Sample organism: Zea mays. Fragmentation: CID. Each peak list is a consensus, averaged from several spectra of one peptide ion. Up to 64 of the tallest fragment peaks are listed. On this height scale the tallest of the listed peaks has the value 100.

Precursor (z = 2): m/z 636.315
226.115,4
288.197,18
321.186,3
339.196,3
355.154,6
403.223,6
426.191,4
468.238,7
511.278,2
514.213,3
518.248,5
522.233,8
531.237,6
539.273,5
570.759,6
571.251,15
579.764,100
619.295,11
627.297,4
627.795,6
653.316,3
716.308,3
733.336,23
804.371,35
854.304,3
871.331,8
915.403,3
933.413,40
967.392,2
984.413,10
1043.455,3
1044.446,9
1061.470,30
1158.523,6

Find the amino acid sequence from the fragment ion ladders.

The precursor ion at m/z 636.315 carries charge 2+, so its neutral mass is 1270.615 Da.

The y series is read from the C-terminus and starts from water plus a proton (19.018):
y2 288.197: +269.179 = possibly L/I + R (order not shown)
y3 403.223: +115.026 = D
y4 518.248: +115.025 = D
y5 619.295: +101.047 = T
y6 733.336: +114.041 = N
y7 804.371: +71.035 = A
y8 933.413: +129.042 = E
y9 1061.470: +128.057 = Q
y10 1158.523: +97.053 = P
What remains between the final y ion and the whole peptide (MH+)? 113.10 = L/I

The b-ion series, read from the N-terminus, with a start of 1.007 (one proton):
b 339.196: +338.189 = residues not identified by this step
b 468.238: +129.042 = E
b 539.273: +71.035 = A
b 653.316: +114.043 = N
b 984.413: +331.097 = residues not identified by this step
Beyond the last b ion, up to the whole peptide (MH+, less water): 269.20 = possibly L/I + R (order not shown)

That gives LPQEANTDD(269.179 Da); these steps do not settle the rest. Mass does not tell L from I, so L stands for either.

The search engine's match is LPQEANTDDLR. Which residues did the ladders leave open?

LR accounts for the 269.179 gap (calc. 269.185).
The peptide's calculated mass is 1270.615 Da.

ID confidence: firm, 99%
Labelled peaks: 288.20 [y2] | 403.22 [y3] | 518.25 [y4] | 619.30 [y5] | 733.34 [y6] | 804.37 [y7] | 933.41 [y8] | 1061.47 [y9] | 531.24 [y9^2+] | 1158.52 [y10] | 579.76 [y10^2+] | 339.20 [b3] | 468.24 [b4] | 539.27 [b5] | 653.32 [b6] | 984.41 [b9] | 716.31 [y6-17] | 915.40 [y8-18] | 1043.46 [y9-18] | 1044.45 [y9-17] | 522.23 [y9-18^2+] | 570.76 [y10-18^2+] | 571.25 [y10-17^2+] | 321.19 [b3-18] | 967.39 [b9-17] | 511.28 [a5] | 627.30 [p-18^2+] | 627.80 [p-17^2+] | 226.12 [internal PQ] | 355.15 [internal PQE] | 426.19 [internal PQEA]